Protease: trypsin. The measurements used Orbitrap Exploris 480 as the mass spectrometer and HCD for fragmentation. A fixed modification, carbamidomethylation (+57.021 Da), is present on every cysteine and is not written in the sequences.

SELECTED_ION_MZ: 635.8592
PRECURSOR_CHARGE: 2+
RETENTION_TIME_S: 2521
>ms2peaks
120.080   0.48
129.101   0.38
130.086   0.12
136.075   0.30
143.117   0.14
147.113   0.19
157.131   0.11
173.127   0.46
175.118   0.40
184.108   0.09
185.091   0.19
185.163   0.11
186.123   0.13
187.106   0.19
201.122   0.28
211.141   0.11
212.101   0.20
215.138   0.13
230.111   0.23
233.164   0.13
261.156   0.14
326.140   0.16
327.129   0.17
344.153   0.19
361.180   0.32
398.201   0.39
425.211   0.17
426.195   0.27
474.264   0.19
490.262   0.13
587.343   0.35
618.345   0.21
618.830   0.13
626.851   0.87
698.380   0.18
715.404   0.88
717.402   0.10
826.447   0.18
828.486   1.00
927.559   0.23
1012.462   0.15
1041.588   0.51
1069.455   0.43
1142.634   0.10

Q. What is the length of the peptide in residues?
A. Number of residues: 11.

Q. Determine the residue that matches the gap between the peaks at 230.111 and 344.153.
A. Observed difference: 114.042. Matching residue: asparagine (N). Residue mass: 114.043.

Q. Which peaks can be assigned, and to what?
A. 175.118 is y1 +R | 361.180 is y3 +GE | 474.264 is y4 +L | 587.343 is y5 +L | 715.404 is y6 +Q | 828.486 is y7 +I | 927.559 is y8 +V | 1041.588 is y9 +N | 1142.634 is y10 +T | 230.111 is b2 +QT | 344.153 is b3 +N | 698.380 is y6-NH3 | 212.101 is b2-H2O | 326.140 is b3-H2O | 327.129 is b3-NH3 | 425.211 is b4-H2O | 426.195 is b4-NH3 | 626.851 is parent-H2O^2

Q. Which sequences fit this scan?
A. QTNVIQLLGER
Match confidence: confident, 99%

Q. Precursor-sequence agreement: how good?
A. -0.2 ppm, based on a calculated m/z of 635.8593.

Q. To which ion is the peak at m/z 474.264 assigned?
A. m/z 474.264 is assigned as y4, that is, the last 4 residues (LGER), charge 1+.